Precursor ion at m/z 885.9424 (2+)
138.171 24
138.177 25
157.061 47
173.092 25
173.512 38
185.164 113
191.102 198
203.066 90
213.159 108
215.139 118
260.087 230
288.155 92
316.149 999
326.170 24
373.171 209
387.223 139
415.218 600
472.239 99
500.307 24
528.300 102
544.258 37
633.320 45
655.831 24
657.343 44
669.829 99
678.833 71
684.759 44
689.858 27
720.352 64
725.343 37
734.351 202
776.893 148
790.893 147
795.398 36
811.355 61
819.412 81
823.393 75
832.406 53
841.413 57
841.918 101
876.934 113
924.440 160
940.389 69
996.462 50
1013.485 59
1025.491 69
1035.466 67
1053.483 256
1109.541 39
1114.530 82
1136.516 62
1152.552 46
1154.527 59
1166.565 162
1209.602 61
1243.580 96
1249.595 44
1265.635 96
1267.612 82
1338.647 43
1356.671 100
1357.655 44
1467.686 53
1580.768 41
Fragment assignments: 191.102 (y2), 819.412 (y7), 1013.485 (y8), 1114.530 (y9), 1243.580 (y10), 1356.671 (y11), 678.833 (y11++), 203.066 (b2), 316.149 (b3), 415.218 (b4), 528.300 (b5), 657.343 (b6), 1209.602 (b10), 1338.647 (b11), 669.829 (b11++), 1467.686 (b12), 734.351 (b12++), 1580.768 (b13), 790.893 (b13++), 841.413 (b14++), 173.092 (y2-H2O), 544.258 (y5-H2O), 996.462 (y8-NH3), 725.343 (b12-H2O++), 832.406 (b14-H2O++), 288.155 (a3), 387.223 (a4), 500.307 (a5), 876.934 (precursor-H2O++), 185.164 (internal IV-CO), 213.159 (internal IV), 215.139 (internal LT), 841.918 (b14++ iso1)
Peptide matches:
1. SDIVIETH(cam)KEEELTA: 85%
Precursor error: +1.1 ppm | Share of listed intensity explained: 63% | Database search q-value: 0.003

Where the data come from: Sample: Triticum aestivum. Wheat mutant RYNO3936 and its wild-type parent Tugela DN were subjected to water deficit stress and re-watering. Leaf proteomes were compared over time (day 0, 7, 14, 21) by iTRAQ LC-MS. Sample conditions: material: leaf. Enzyme used for proteolysis: trypsin. These spectra were measured on Orbitrap Fusion.